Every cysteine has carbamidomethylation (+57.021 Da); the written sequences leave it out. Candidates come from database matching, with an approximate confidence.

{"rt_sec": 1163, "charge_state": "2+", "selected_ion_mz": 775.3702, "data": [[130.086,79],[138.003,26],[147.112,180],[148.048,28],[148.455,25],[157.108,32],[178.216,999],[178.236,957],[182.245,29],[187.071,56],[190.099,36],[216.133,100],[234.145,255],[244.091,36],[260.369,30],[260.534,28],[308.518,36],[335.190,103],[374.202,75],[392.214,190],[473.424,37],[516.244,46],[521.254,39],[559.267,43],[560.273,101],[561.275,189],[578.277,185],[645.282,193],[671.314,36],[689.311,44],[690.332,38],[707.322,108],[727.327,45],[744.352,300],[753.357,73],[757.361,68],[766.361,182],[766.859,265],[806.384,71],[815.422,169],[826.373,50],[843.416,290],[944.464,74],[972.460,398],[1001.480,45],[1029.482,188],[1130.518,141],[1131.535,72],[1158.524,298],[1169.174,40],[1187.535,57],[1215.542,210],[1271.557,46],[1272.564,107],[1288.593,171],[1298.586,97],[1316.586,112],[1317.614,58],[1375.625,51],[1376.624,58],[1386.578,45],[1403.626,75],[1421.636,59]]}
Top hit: RTEEEVVEGEGTSK (99%)
Formula: C62H104N18O28
Precursor mass error: -0.6 ppm
Explained intensity: 60%
Measured neutral mass: 1548.726 Da
Order not shown by the fragments: R1-E4
Marked peaks: 130.086 [y(1)-NH3], 147.112 [y(1)], 187.071 [int EG], 216.133 [y(2)-H2O], 234.145 [y(2)], 244.091 [int GEG], 335.190 [y(3)], 374.202 [y(4)-H2O], 392.214 [y(4)], 516.244 [b(4)], 521.254 [y(5)], 560.273 [y(6)-H2O], 578.277 [y(6)], 645.282 [b(5)], 689.311 [y(7)-H2O], 707.322 [y(7)], 727.327 [b(6)-NH3], 744.352 [b(6)], 766.361 [precursor-H2O(2+)], 766.859 [precursor-NH3(2+)], 806.384 [y(8)], 815.422 [a(7)], 843.416 [b(7)], 944.464 [a(8)], 972.460 [b(8)], 1001.480 [a(9)], 1029.482 [b(9)], 1158.524 [b(10)], 1215.542 [b(11)], 1288.593 [a(12)], 1298.586 [b(12)-H2O], 1316.586 [b(12)], 1375.625 [y(13)-H2O], 1376.624 [y(13)-H2O 13C], 1386.578 [b(13)-NH3], 1403.626 [b(13)]

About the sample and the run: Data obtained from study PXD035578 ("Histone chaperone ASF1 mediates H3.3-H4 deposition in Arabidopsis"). The sample was obtained from Arabidopsis thaliana. Conditions of this sample: strain: Col-0; method: IP-MS, 140 min gradient, Orbitrap. The peptides result from digestion with trypsin. Ions fragmented via HCD.